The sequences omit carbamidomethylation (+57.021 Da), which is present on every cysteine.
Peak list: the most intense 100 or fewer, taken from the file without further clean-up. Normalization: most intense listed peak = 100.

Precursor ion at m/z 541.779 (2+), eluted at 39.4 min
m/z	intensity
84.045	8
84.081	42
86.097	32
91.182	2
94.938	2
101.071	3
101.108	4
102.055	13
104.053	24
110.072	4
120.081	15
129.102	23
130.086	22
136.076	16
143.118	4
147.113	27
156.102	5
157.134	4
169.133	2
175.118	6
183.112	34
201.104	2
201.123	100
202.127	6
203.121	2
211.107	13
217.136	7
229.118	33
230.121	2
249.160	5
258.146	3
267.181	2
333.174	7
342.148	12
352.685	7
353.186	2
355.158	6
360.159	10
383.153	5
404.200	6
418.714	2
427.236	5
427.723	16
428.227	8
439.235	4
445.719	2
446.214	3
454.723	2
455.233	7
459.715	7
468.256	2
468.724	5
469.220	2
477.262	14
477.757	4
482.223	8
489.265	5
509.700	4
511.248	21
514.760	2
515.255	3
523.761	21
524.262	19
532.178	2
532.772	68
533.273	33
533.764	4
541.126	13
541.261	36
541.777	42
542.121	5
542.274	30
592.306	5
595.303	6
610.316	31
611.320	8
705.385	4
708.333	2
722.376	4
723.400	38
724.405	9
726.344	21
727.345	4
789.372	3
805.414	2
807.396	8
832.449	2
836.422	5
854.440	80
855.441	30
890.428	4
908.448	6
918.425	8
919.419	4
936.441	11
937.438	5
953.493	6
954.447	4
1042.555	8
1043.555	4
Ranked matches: not identified

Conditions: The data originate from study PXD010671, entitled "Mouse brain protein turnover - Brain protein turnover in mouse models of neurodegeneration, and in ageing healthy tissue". The specimen is from Mus musculus. Conditions of this sample: medium: heavy lysine (13C6-lysine) diet. Proteins were cut into peptides with trypsin. MS2 spectra: HCD, acquired on Q Exactive.